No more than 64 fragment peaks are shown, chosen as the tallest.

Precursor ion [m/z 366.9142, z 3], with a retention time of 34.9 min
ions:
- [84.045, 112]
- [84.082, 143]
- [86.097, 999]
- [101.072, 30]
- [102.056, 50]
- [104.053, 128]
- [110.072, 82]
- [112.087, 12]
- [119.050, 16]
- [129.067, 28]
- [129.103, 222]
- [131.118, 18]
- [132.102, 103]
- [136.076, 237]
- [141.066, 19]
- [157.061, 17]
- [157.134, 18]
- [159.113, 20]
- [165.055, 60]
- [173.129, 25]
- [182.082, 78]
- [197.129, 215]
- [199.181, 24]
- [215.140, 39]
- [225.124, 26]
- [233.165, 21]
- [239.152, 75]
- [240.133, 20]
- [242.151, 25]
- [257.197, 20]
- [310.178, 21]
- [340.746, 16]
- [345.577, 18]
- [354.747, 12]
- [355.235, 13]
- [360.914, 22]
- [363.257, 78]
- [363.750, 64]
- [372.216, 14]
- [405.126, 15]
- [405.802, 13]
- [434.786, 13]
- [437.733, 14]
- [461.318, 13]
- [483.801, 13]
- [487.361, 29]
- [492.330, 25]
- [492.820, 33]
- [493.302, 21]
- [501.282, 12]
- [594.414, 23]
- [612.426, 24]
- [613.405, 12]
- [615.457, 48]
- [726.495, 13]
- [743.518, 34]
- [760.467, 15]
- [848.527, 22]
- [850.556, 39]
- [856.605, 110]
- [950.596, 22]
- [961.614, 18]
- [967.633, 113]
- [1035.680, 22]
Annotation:
- immonium L/I, 86.097
- immonium K-NH3, 84.082
- b8, 967.633
- immonium E-H2O, 84.045
- y7, 856.605
- y1, 132.102
- y6-NH3^2, 363.750
- a1, 102.056
- y5, 615.457
- b7-H2O, 850.556
- a2, 215.140
- y6, 743.518
- immonium Q, 101.072
- y4, 487.361
- b2-H2O, 225.124
- int. IQ, 242.151
- precursor-H2O^3, 360.914
- int. KK, 257.197
- int. LIQ, 355.235
- y6-NH3, 726.495
- b7^2, 434.786
Candidate: ELIQKKKVL
Confidence: firm
Chemical formula: C51H95N13O13
Calculated mass: 1097.7172 Da
Precursor mass error: +3.2 ppm
Cleavages seen: 6 of 8
Protein: ATP-dependent DNA helicase Q1 (RECQL, P46063)
Organism: Homo sapiens
Precursor neutral mass: 1097.721 Da
Stretches of unproven order: E1-L2

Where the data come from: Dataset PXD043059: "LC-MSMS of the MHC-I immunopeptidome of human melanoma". Derived from Homo sapiens. The peptides were analyzed without enzymatic digestion. Instrument: orbitrap.